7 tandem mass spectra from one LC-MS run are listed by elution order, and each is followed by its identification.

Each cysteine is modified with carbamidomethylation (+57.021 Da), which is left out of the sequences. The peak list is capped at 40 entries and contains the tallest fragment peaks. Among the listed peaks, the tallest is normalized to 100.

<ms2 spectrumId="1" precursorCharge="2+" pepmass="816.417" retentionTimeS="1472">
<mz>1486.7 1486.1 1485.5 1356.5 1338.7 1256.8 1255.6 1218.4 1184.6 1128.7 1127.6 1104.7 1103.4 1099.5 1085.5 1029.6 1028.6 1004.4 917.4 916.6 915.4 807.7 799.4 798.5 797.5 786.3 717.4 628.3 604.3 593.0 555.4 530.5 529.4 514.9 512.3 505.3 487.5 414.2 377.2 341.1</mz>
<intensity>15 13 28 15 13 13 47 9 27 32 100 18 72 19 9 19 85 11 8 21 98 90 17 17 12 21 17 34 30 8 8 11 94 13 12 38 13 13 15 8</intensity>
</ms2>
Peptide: RQEDVSAEIVGATEK (very high, 99%)
PTMs: none
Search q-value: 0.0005
Taxon: Acetobacterium wieringae
Measured neutral mass: 1630.819 Da
Fragment assignments:
- 377.2: y3
- 505.3: y5
- 604.3: y6
- 717.4: y7
- 1004.4: y10
- 1103.4: y11
- 414.2: b3
- 529.4: b4
- 628.3: b5
- 786.3: b7
- 915.4: b8
- 1028.6: b9
- 514.9: b9(2+)
- 1127.6: b10
- 1184.6: b11
- 593.0: b11(2+)
- 1255.6: b12
- 1356.5: b13
- 1085.5: y11-18
- 512.3: b4-17
- 1338.7: b13-18
- 807.7: p-18(2+)
- 530.5: b4 M+1
- 916.6: b8 M+1
- 1029.6: b9 M+1
- 1128.7: b10 M+1
- 1256.8: b12 M+1

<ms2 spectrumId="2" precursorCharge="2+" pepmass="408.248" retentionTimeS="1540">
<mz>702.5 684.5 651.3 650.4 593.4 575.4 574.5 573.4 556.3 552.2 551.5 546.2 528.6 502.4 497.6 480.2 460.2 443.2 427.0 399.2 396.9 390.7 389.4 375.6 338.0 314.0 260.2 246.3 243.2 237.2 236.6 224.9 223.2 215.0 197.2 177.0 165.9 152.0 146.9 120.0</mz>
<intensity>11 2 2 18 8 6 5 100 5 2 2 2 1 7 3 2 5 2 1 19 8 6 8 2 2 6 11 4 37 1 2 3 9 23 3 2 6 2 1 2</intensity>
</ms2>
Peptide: LEAIEIK (very high, 98%)
PTMs: none
Measured neutral mass: 814.481 Da
Fragment assignments:
- 260.2: y2
- 389.4: y3
- 502.4: y4
- 573.4: y5
- 702.5: y6
- 243.2: b2
- 556.3: b5
- 399.2: p-18(2+)
- 574.5: y5 M+1

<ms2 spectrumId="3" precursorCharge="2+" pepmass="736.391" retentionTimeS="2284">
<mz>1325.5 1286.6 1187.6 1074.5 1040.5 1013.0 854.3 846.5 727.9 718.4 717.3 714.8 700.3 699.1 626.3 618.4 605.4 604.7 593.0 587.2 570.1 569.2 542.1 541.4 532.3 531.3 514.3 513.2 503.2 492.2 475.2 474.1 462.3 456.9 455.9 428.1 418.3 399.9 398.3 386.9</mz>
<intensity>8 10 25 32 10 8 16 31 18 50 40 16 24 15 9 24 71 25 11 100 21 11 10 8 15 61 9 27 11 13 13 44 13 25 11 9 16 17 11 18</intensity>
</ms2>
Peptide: INGIDNQTDILGAK (high, 90%)
PTMs: none
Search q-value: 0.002
Measured neutral mass: 1470.767 Da
Fragment assignments:
- 717.3: y7
- 1074.5: y10
- 1187.6: y11
- 398.3: b4
- 513.2: b5
- 1325.5: b13
- 700.3: y7-17
- 514.3: b5 M+1

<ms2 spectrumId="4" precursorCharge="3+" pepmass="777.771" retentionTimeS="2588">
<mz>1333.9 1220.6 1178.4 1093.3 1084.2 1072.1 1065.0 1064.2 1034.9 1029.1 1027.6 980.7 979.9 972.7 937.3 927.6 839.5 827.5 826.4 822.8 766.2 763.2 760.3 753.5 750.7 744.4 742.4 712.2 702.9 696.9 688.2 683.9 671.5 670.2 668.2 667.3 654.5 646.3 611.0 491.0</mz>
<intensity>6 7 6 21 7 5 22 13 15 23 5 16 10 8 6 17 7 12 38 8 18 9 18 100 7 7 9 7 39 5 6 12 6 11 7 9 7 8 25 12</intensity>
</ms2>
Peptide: FVSNKVDM[Oxidation]VLAIATPAAQAIAGK (high, 90%)
PTMs: oxidation on M8
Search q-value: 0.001
Measured neutral mass: 2330.291 Da
Fragment assignments:
- 826.4: y9
- 927.6: y10
- 1220.6: b11
- 611.0: b11(2+)
- 1333.9: b12
- 667.3: b12(2+)
- 702.9: b13(2+)
- 753.5: b14(2+)
- 972.7: b19(2+)
- 1029.1: b20(2+)
- 1065.0: b21(2+)
- 1093.3: b22(2+)
- 491.0: y11-18(2+)
- 744.4: b14-18(2+)
- 827.5: y9 M+1

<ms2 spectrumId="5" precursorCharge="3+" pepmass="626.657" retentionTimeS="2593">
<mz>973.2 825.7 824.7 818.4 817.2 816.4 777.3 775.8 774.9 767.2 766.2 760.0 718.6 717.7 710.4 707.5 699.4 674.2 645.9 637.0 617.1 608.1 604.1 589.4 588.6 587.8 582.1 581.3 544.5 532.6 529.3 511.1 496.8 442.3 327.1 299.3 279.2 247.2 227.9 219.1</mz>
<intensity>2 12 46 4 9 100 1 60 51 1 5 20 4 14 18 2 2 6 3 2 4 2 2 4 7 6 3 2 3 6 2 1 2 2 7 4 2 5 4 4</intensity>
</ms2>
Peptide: FVLVEEVEDGLTDKER (high, 90%)
PTMs: none
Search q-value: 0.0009
Measured neutral mass: 1876.949 Da
Fragment assignments:
- 818.4: y7
- 645.9: y11(2+)
- 710.4: y12(2+)
- 760.0: y13(2+)
- 247.2: b2
- 717.7: b6
- 219.1: a2
- 816.4: y14(2+) or b7
- 718.6: b6 M+1

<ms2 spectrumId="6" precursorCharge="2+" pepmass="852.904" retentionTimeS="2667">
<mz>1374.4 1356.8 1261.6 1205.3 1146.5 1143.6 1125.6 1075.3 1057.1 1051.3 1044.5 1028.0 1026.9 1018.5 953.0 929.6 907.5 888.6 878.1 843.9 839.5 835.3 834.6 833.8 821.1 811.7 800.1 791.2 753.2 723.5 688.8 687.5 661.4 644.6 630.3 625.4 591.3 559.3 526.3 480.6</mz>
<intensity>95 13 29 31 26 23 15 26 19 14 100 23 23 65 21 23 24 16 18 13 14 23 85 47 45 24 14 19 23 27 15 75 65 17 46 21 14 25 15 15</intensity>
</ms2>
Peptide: DIM[Oxidation]DAVDEIGADISPK (very high, 99%)
PTMs: oxidation on M3
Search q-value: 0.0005
Taxon: Anaerotignum neopropionicum
Measured neutral mass: 1703.793 Da
Fragment assignments:
- 559.3: y5
- 630.3: y6
- 687.5: y7
- 929.6: y9
- 1044.5: y10
- 1143.6: y11
- 661.4: b6
- 1018.5: b9
- 1075.3: b10
- 1146.5: b11
- 1261.6: b12
- 1374.4: b13
- 1125.6: y11-18
- 843.9: p-18(2+)

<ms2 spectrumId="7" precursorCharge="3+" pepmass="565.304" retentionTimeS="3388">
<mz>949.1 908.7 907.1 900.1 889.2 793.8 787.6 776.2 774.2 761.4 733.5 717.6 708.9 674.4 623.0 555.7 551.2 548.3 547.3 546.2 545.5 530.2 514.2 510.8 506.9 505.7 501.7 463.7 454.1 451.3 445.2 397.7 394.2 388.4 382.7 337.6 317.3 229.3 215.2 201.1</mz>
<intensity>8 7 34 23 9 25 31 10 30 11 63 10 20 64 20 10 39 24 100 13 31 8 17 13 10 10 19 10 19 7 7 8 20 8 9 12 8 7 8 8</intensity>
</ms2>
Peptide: DLETYTALIEDLGLK (very high, 99%)
PTMs: none
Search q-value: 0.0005
Taxon: Anaerotignum neopropionicum
Measured neutral mass: 1692.890 Da
Fragment assignments:
- 317.3: y3
- 545.5: y5
- 674.4: y6
- 787.6: y7
- 394.2: y7(2+)
- 733.5: y13(2+)
- 229.3: b2
- 397.7: b7(2+)
- 510.8: b9(2+)
- 774.2: b14(2+)
- 445.2: b8-18(2+)
- 708.9: b13-18(2+)
- 201.1: a2

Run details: Species listed for the study: Acetobacterium wieringae and Anaerotignum neopropionicum DSM 3847. Sample conditions: strain: Acetobacterium wieringae strain JM + Anaerotignum neopropionicum DSM 3847; material: cell pellet; treatment: carbon monoxide with 20 mM acetate; medium: basal medium with 1 mM formate, 0.1 g/L yeast extract, 20 mM acetate, CO/N2/CO2 (50:30:20) headspace; time: day 15; extract: SDS lysate, in-gel trypsin digest; fraction: gel slice 3. The proteins were cleaved with trypsin. Which instrument and fragmentation? LTQ Orbitrap and CID. Fragment m/z values are accurate only to about 0.5.